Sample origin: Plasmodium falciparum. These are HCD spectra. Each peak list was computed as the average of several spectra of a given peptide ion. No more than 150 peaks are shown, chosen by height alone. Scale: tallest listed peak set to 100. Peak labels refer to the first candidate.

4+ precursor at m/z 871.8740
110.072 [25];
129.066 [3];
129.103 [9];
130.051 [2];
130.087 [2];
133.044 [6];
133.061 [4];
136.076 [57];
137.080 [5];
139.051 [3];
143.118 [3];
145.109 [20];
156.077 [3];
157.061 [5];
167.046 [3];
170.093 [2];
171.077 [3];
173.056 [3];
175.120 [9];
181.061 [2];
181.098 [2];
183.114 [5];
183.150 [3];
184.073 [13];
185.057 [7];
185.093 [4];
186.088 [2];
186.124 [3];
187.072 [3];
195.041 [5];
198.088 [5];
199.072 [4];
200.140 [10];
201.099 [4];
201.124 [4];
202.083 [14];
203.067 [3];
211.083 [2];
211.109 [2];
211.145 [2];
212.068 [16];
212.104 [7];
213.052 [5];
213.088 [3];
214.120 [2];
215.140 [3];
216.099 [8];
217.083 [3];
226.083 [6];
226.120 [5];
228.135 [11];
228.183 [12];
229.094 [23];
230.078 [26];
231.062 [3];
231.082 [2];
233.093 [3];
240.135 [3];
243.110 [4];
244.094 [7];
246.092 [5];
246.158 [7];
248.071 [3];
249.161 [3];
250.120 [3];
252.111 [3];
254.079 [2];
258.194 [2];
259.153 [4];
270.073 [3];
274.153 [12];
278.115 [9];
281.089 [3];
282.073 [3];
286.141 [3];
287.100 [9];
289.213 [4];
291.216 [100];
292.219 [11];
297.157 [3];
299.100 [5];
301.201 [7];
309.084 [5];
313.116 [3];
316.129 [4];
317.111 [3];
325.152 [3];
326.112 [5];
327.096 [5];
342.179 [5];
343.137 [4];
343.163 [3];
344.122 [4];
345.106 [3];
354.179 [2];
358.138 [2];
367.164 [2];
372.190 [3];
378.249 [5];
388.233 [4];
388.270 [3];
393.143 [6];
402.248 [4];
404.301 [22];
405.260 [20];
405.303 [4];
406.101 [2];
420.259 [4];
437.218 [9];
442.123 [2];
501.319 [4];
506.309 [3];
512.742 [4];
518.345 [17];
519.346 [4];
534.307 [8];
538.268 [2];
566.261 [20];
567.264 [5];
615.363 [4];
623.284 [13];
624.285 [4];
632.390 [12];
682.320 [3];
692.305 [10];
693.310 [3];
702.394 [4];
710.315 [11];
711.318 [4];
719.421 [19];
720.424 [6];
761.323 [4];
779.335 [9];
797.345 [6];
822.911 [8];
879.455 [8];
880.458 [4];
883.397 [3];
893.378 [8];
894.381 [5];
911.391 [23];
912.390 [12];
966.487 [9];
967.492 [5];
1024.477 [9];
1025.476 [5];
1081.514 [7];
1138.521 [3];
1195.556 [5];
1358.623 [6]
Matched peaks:
y1 291.22
y2 404.30
y3 518.35
y4 632.39
y5 719.42
y6 879.46
y7 966.49
y8 1081.51
y9 1195.56
y10 1358.62
b1 274.15
b2 437.22
b3 566.26
b4 623.28
b5 710.32
b6 797.35
b7 911.39
b8 1024.48
b9 1138.52
y3-NH3 501.32
y4-NH3 615.36
y5-NH3 702.39
b5-H2O 692.31
b6-H2O 779.34
b7-H2O 893.38
a1 246.16
a3 538.27
a5 682.32
a7 883.40
int(DG) 173.06
int(SN-H2O) 184.07
int(DS-H2O) 185.06
int(EG) 187.07
int(NL-CO) 200.14
int(NN-CO) 201.10
int(SN) 202.08
int(DS) 203.07
int(NL) 228.14
int(NN) 229.09
int(ND) 230.08
int(DD) 231.06
int(NM) 246.09
int(SC[Carbamidomethyl]) 248.07
int(YN-CO) 250.12
int(YN) 278.12
int(DGI) 286.14
int(NDG) 287.10
int(NDS-H2O) 299.10
int(SNN) 316.13
int(NDS) 317.11
int(NLN) 342.18
int(LND) 343.16
int(DNN) 344.12
int(NDD) 345.11
int(YND) 393.14
imm. C(cam) 133.04
imm. Y 136.08
intact tag 145.11
imm. Y iso1 137.08
int(ND) iso1 231.08
y1 iso1 292.22
y2 iso1 405.30
y3 iso1 519.35
b3 iso1 567.26
b4 iso1 624.29
b5-H2O iso1 693.31
b5 iso1 711.32
y5 iso1 720.42
y6 iso1 880.46
b7-H2O iso1 894.38
b7 iso1 912.39
y7 iso1 967.49
b8 iso1 1025.48
Likeliest peptide: [iTRAQ4plex]-EYEGSSNLNDDNNMNDGIYNDSC[Carbamidomethyl]SNNIK[iTRAQ4plex]
Probability: 99%
Other possibilities: none
Calculated mass: 3483.4671 Da
Intensity explained: 67%
Bonds covered: 19 of 27
Residues the ladder does not order: D10-I18